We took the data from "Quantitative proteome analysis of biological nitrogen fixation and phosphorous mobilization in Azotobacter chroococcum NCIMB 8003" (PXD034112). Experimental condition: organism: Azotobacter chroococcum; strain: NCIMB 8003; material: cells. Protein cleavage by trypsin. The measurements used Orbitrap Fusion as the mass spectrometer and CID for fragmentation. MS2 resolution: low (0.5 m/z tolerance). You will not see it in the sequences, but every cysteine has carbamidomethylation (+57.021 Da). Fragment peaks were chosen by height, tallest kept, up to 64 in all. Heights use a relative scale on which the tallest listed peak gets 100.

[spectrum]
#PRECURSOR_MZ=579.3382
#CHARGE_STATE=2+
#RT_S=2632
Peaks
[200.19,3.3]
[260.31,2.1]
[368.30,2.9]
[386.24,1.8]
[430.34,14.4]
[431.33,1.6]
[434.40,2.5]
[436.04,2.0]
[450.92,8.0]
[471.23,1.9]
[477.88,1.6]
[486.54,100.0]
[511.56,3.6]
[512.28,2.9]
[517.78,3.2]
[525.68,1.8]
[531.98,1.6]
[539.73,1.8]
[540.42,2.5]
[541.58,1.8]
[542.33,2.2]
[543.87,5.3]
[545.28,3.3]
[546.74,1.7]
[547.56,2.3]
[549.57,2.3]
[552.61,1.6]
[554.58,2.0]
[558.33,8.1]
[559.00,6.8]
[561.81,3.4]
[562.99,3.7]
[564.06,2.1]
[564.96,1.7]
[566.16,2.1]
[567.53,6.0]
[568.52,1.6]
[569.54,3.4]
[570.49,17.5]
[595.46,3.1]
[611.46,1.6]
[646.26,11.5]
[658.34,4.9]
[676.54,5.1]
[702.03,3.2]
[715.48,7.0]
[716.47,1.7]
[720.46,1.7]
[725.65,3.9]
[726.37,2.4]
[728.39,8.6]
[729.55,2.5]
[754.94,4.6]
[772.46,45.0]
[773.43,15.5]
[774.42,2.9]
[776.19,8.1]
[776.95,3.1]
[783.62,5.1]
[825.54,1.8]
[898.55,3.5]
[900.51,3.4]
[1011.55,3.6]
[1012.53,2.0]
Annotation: y2+ +LK (260.31), y4+ +GL (430.34), y5+ +D (545.28), y7+ +GL (715.48), y8+ +G (772.46), y9+ +K (900.51), y9++ (450.92), y10++ +A (486.54), y11++ +D (543.87), b8+ (728.39), b10+ +GL (898.55), b11+ +L (1011.55), b4-H2O+ (368.30), b7-H2O+ (595.46), precursor-H2O++ (570.49), y4+ isotope (431.33), y7+ isotope (716.47), b8+ isotope (729.55), y8+ isotope (773.43), b11+ isotope (1012.53)
What it could be:
  ADAKGGLDGLLK - firm
Modifications: none; Monoisotopic mass: 1156.6452 Da; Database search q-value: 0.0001; Neutral mass: 1156.662 Da; Stretches of unproven order: G6-L7, G9-L10